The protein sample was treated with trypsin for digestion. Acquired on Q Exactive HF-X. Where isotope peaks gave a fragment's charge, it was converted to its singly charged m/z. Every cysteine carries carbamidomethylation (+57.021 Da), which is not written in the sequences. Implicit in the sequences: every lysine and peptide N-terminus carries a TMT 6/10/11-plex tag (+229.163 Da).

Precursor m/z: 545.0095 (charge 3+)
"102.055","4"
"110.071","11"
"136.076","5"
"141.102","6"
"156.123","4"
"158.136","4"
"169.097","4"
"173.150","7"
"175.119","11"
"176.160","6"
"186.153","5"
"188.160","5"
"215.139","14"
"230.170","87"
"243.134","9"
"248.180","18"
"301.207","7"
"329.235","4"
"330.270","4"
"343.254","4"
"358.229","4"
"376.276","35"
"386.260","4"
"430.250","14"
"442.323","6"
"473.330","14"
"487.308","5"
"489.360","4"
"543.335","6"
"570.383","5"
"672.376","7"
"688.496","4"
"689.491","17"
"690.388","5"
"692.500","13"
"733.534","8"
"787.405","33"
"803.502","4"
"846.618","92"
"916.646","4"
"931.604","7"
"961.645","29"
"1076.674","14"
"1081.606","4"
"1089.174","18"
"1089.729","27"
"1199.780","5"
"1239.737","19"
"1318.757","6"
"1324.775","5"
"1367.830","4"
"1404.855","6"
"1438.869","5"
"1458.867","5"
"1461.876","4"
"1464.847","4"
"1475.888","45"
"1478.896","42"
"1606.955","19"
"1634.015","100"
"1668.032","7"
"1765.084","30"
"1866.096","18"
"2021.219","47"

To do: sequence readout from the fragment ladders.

Precursor neutral mass is 1632.007 Da (m/z 545.0095, charge state 3+).

With water plus a proton (19.018) as the starting point, the y ladder from the C-terminus reads:
y1 376.276: +357.258 = K(+229.16)
y2 733.534: +357.258 = K(+229.16)
y3 846.618: +113.084 = L/I
y4 961.645: +115.027 = possibly D
End of the y ladder to MH+: 671.37 = an unresolved gap

Stepping through the b ions from the N-terminus, beginning from a proton (1.007):
b1 301.207: +300.200 = A with the terminal +229.16
b2 430.250: +129.043 = E
b3 543.335: +113.085 = L/I
b4 672.376: +129.041 = E
b5 787.405: +115.029 = possibly D
Interval from the last b ion to the full peptide (MH+ less H2O): 827.60 = an unresolved gap

Combined: AELE<115.029>LKK. These steps give only the mass of each gap. Mass does not tell L from I, so L stands for either.

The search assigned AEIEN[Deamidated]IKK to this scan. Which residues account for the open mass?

N[Deamidated] accounts for the 115.029 gap (calc. 115.027).
Peptide mass: 1632.007 Da (calculated).

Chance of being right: 99%
Ions assigned:
102.055 → imm E
230.170 → whole tag
301.207 → b1
376.276 → y1
430.250 → b2
543.335 → b3
672.376 → b4
733.534 → y2
787.405 → b5
846.618 → y3
961.645 → y4
1239.737 → b7-H2O